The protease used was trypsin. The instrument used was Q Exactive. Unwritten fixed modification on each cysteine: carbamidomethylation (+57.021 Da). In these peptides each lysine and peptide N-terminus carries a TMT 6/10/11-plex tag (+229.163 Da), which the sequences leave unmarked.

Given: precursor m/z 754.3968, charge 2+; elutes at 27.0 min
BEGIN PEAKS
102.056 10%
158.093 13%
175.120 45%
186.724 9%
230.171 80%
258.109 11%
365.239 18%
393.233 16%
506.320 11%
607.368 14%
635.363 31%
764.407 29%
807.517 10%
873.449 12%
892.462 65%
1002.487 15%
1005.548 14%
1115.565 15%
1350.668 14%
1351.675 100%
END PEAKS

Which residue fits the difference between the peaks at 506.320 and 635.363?
A gap of 129.043 fits glutamate (E), residue mass 129.043.

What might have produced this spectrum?
YLEEQIAQER [0.99]

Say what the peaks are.
E immonium: 102.06
y1-NH3: 158.09
y1: 175.12
cleaved tag: 230.17
int. EQ: 258.11
a1: 365.24
b1: 393.23
b2: 506.32
a3: 607.37
b3: 635.36
b4: 764.41
y7: 873.45
b5: 892.46
y8: 1002.49
b6: 1005.55
y9: 1115.57

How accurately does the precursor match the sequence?
theoretical_mz=754.4013; error=-6.0 ppm.

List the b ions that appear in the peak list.
b1, b2, b3, b4, b5 and b6.

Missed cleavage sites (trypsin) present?
No, none.